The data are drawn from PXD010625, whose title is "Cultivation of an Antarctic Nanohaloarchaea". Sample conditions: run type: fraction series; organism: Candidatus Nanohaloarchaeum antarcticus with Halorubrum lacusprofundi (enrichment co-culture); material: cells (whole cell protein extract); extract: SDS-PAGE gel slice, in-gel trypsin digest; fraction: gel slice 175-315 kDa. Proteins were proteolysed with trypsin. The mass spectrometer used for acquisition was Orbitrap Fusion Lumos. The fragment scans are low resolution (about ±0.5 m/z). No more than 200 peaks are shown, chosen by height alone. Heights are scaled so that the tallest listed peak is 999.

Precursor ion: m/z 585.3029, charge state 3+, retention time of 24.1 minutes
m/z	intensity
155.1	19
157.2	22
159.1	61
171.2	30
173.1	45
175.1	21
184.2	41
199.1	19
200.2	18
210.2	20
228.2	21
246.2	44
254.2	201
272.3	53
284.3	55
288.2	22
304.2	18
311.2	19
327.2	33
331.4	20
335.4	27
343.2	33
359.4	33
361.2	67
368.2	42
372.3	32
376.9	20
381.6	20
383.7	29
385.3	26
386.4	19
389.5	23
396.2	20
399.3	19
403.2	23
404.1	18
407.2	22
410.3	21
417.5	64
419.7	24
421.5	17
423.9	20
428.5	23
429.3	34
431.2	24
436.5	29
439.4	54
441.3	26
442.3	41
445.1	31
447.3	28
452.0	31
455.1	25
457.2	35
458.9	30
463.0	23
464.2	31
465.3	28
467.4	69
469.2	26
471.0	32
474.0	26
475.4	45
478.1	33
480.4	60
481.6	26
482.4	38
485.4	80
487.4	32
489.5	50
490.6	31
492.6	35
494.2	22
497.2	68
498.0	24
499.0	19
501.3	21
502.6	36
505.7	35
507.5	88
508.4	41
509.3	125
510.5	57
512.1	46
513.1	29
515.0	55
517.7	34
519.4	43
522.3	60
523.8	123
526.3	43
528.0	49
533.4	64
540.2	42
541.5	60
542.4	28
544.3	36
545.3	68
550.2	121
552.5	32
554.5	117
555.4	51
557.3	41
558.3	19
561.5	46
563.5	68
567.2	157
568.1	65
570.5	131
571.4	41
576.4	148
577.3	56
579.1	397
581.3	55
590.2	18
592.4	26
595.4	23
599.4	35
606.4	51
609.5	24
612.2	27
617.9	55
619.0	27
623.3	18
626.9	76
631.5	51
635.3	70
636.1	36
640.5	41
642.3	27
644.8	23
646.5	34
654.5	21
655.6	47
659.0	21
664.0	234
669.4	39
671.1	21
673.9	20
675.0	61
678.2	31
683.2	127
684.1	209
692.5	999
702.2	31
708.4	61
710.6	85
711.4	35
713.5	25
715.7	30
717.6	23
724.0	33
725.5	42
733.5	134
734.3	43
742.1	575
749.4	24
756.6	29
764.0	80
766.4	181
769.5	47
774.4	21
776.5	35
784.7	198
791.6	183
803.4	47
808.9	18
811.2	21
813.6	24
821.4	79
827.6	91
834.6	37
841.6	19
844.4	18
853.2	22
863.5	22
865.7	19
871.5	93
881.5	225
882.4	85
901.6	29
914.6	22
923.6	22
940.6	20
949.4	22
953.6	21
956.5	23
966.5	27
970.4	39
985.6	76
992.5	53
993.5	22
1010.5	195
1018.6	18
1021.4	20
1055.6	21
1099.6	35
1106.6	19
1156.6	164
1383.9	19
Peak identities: y1 +R = 175.1, y3 +SV = 361.2, y7 = 784.7, y8 +S = 871.5, y9 +N = 985.6, y10 +N = 1099.6, y10²⁺ = 550.2, y11 +G = 1156.6, y11²⁺ = 579.1, y13²⁺ +GI = 664.0, y14²⁺ +G = 692.5, y15²⁺ +V = 742.1, y16²⁺ +V = 791.6, b2 +AT = 173.1, b3 +V = 272.3, b6 +VGG = 485.4, b9 +IGN = 769.5, y7-H2O = 766.4, b3-H2O = 254.2
Leading candidate: ATVVGGIGNNSTGAH[Carbamidomethyl]SVR
Confidence in the match: 0.85
Modifications: carbamidomethylation on H15
Chemical formula: C71H120N26O26
Error: +0.1 ppm
Cleavages seen: 12 of 17
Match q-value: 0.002
Neutral mass: 1752.887 Da